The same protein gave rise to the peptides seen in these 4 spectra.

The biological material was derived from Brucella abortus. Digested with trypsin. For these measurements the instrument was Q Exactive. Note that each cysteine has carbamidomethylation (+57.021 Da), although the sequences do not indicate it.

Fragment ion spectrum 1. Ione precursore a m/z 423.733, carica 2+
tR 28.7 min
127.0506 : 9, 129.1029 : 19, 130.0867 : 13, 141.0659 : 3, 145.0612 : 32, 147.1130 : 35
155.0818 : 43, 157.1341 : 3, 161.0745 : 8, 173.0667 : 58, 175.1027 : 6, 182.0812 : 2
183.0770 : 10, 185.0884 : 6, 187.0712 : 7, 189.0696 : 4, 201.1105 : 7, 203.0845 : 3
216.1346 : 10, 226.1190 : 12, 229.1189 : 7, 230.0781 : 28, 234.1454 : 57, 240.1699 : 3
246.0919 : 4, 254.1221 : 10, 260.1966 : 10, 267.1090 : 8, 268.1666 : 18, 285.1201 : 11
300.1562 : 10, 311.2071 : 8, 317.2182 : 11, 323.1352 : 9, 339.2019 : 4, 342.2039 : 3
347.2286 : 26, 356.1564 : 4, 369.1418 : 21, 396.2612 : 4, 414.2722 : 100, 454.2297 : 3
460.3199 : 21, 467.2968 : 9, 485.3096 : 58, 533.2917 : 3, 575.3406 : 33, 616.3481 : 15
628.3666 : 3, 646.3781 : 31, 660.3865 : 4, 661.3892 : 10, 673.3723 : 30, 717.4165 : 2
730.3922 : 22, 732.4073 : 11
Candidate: EAADLLSK, near certain, 99%
Annotation:
127.0506 : 9 (?), 129.1029 : 19 (y1-18), 130.0867 : 13 (y1-17), 141.0659 : 3 (?), 145.0612 : 32 (?), 147.1130 : 35 (y1)
155.0818 : 43 (?), 157.1341 : 3 (?), 161.0745 : 8 (?), 173.0667 : 58 (?), 175.1027 : 6 (?), 182.0812 : 2 (?)
183.0770 : 10 (b2-18), 185.0884 : 6 (?), 187.0712 : 7 (?), 189.0696 : 4 (?), 201.1105 : 7 (?), 203.0845 : 3 (?)
216.1346 : 10 (y2-18), 226.1190 : 12 (?), 229.1189 : 7 (?), 230.0781 : 28 (?), 234.1454 : 57 (y2), 240.1699 : 3 (?)
246.0919 : 4 (?), 254.1221 : 10 (?), 260.1966 : 10 (?), 267.1090 : 8 (?), 268.1666 : 18 (?), 285.1201 : 11 (?)
300.1562 : 10 (ADL internal), 311.2071 : 8 (?), 317.2182 : 11 (?), 323.1352 : 9 (?), 339.2019 : 4 (?), 342.2039 : 3 (DLL internal)
347.2286 : 26 (y3), 356.1564 : 4 (?), 369.1418 : 21 (b4-18), 396.2612 : 4 (?), 414.2722 : 100 (?), 454.2297 : 3 (?)
460.3199 : 21 (?), 467.2968 : 9 (?), 485.3096 : 58 (?), 533.2917 : 3 (?), 575.3406 : 33 (y5), 616.3481 : 15 (?)
628.3666 : 3 (y6-18), 646.3781 : 31 (y6), 660.3865 : 4 (?), 661.3892 : 10 (?), 673.3723 : 30 (?), 717.4165 : 2 (y7)
730.3922 : 22 (?), 732.4073 : 11 (?)

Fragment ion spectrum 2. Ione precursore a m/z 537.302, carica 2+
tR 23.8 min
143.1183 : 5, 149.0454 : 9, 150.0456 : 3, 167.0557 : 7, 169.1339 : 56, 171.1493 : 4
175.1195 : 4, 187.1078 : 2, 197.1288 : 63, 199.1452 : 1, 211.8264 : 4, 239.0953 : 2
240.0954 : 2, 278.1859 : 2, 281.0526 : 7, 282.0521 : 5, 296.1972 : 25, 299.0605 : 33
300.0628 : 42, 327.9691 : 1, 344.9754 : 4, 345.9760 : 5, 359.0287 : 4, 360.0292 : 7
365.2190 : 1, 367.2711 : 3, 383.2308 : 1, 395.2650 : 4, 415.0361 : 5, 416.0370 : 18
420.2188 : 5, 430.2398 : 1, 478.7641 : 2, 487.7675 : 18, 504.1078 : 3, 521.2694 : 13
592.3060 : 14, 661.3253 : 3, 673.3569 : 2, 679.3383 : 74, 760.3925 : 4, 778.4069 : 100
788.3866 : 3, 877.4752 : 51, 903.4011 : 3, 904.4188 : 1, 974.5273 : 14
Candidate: VPVVSATGSTR, near certain, 99%
Annotation:
143.1183 : 5 (?), 149.0454 : 9 (?), 150.0456 : 3 (?), 167.0557 : 7 (?), 169.1339 : 56 (a2), 171.1493 : 4 (VV-28 internal)
175.1195 : 4 (y1), 187.1078 : 2 (VS internal), 197.1288 : 63 (b2), 199.1452 : 1 (VV internal), 211.8264 : 4 (?), 239.0953 : 2 (?)
240.0954 : 2 (?), 278.1859 : 2 (b3-18), 281.0526 : 7 (?), 282.0521 : 5 (?), 296.1972 : 25 (b3), 299.0605 : 33 (?)
300.0628 : 42 (?), 327.9691 : 1 (?), 344.9754 : 4 (?), 345.9760 : 5 (?), 359.0287 : 4 (?), 360.0292 : 7 (?)
365.2190 : 1 (?), 367.2711 : 3 (a4), 383.2308 : 1 (PVVS internal), 395.2650 : 4 (b4), 415.0361 : 5 (?), 416.0370 : 18 (?)
420.2188 : 5 (y4), 430.2398 : 1 (y9-18^2+), 478.7641 : 2 (y10-18^2+), 487.7675 : 18 (y10^2+), 504.1078 : 3 (?), 521.2694 : 13 (y5)
592.3060 : 14 (y6), 661.3253 : 3 (y7-18), 673.3569 : 2 (?), 679.3383 : 74 (y7), 760.3925 : 4 (y8-18), 778.4069 : 100 (y8)
788.3866 : 3 (?), 877.4752 : 51 (y9), 903.4011 : 3 (?), 904.4188 : 1 (?), 974.5273 : 14 (y10)

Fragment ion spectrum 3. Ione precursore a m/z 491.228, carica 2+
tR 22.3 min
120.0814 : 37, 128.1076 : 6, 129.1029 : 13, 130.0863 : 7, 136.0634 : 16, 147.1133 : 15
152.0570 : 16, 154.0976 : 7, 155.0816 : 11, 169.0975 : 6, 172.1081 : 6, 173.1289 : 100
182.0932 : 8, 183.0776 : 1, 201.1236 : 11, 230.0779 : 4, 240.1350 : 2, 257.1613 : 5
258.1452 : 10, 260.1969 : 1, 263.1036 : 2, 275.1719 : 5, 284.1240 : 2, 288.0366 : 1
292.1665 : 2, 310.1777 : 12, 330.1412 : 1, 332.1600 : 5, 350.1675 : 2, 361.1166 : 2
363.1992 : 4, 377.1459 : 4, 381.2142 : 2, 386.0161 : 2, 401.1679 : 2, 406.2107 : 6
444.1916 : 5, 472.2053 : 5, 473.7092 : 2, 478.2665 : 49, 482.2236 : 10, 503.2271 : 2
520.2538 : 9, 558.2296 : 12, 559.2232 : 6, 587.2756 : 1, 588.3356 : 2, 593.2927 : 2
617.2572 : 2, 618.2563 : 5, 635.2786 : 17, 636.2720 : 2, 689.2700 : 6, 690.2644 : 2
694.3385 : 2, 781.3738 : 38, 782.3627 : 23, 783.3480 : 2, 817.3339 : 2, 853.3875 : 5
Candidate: QAFDNMQK, near certain, 99%
Annotation:
120.0814 : 37 (immonium F), 128.1076 : 6 (?), 129.1029 : 13 (y1-18), 130.0863 : 7 (y1-17), 136.0634 : 16 (?), 147.1133 : 15 (y1)
152.0570 : 16 (?), 154.0976 : 7 (?), 155.0816 : 11 (?), 169.0975 : 6 (?), 172.1081 : 6 (a2), 173.1289 : 100 (?)
182.0932 : 8 (b2-18), 183.0776 : 1 (b2-17), 201.1236 : 11 (?), 230.0779 : 4 (?), 240.1350 : 2 (?), 257.1613 : 5 (y2-18)
258.1452 : 10 (y2-17), 260.1969 : 1 (?), 263.1036 : 2 (?), 275.1719 : 5 (y2), 284.1240 : 2 (?), 288.0366 : 1 (?)
292.1665 : 2 (?), 310.1777 : 12 (?), 330.1412 : 1 (b3-17), 332.1600 : 5 (?), 350.1675 : 2 (?), 361.1166 : 2 (DNM internal)
363.1992 : 4 (?), 377.1459 : 4 (FDN internal), 381.2142 : 2 (?), 386.0161 : 2 (?), 401.1679 : 2 (?), 406.2107 : 6 (y3)
444.1916 : 5 (b4-18), 472.2053 : 5 (?), 473.7092 : 2 (?), 478.2665 : 49 (?), 482.2236 : 10 (prec-18^2+), 503.2271 : 2 (y4-17)
520.2538 : 9 (y4), 558.2296 : 12 (b5-18), 559.2232 : 6 (b5-17), 587.2756 : 1 (?), 588.3356 : 2 (?), 593.2927 : 2 (?)
617.2572 : 2 (?), 618.2563 : 5 (y5-17), 635.2786 : 17 (y5), 636.2720 : 2 (?), 689.2700 : 6 (b6-18), 690.2644 : 2 (b6-17)
694.3385 : 2 (?), 781.3738 : 38 (?), 782.3627 : 23 (y6), 783.3480 : 2 (?), 817.3339 : 2 (b7-18), 853.3875 : 5 (y7)
Another precursor seems to contribute: SISTDPAYK, 2+, precursor 491.25. Ions: b2 = 201.12, y2 = 310.18, y3 = 381.21, y4 = 478.27, y5 = 593.29, y6 = 694.34, y7 = 781.37

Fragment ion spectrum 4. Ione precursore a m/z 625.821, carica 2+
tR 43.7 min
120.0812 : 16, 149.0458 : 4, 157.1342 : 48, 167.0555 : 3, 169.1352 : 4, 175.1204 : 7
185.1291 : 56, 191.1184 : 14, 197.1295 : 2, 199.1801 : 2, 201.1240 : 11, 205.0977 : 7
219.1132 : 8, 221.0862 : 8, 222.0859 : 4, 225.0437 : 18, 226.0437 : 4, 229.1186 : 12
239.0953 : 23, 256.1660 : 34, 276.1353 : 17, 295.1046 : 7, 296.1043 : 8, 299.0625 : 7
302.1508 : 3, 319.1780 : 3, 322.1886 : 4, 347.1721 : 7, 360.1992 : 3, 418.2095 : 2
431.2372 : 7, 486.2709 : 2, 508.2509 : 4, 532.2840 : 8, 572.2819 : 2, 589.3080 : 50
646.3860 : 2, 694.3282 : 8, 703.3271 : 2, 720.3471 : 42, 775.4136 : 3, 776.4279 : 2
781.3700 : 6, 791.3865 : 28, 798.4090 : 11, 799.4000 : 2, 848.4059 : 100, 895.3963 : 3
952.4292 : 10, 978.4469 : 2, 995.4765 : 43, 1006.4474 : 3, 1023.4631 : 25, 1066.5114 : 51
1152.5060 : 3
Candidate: AIAFGAMGTAGQR, near certain, 99%
Annotation:
120.0812 : 16 (immonium F), 149.0458 : 4 (?), 157.1342 : 48 (a2), 167.0555 : 3 (?), 169.1352 : 4 (?), 175.1204 : 7 (y1)
185.1291 : 56 (b2), 191.1184 : 14 (AF-28 internal), 197.1295 : 2 (?), 199.1801 : 2 (?), 201.1240 : 11 (?), 205.0977 : 7 (FG internal)
219.1132 : 8 (AF internal), 221.0862 : 8 (?), 222.0859 : 4 (?), 225.0437 : 18 (?), 226.0437 : 4 (?), 229.1186 : 12 (?)
239.0953 : 23 (?), 256.1660 : 34 (b3), 276.1353 : 17 (AFG internal), 295.1046 : 7 (?), 296.1043 : 8 (?), 299.0625 : 7 (?)
302.1508 : 3 (?), 319.1780 : 3 (?), 322.1886 : 4 (?), 347.1721 : 7 (AFGA internal), 360.1992 : 3 (y3), 418.2095 : 2 (?)
431.2372 : 7 (y4), 486.2709 : 2 (?), 508.2509 : 4 (?), 532.2840 : 8 (y5), 572.2819 : 2 (y6-17), 589.3080 : 50 (y6)
646.3860 : 2 (?), 694.3282 : 8 (?), 703.3271 : 2 (y7-17), 720.3471 : 42 (y7), 775.4136 : 3 (?), 776.4279 : 2 (?)
781.3700 : 6 (?), 791.3865 : 28 (y8), 798.4090 : 11 (?), 799.4000 : 2 (?), 848.4059 : 100 (y9), 895.3963 : 3 (?)
952.4292 : 10 (?), 978.4469 : 2 (y10-17), 995.4765 : 43 (y10), 1006.4474 : 3 (?), 1023.4631 : 25 (?), 1066.5114 : 51 (y11)
1152.5060 : 3 (?)

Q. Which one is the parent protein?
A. aldehyde dehydrogenase (NAD(+)) (BruAb2_0325, Q579C7).

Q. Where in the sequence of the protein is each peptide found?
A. EAADLLSK (13-20), VPVVSATGSTR (235-245), AIAFGAMGTAGQR (285-297), QAFDNMQK (344-351).

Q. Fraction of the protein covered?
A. They cover 40 of 500 residues (8%).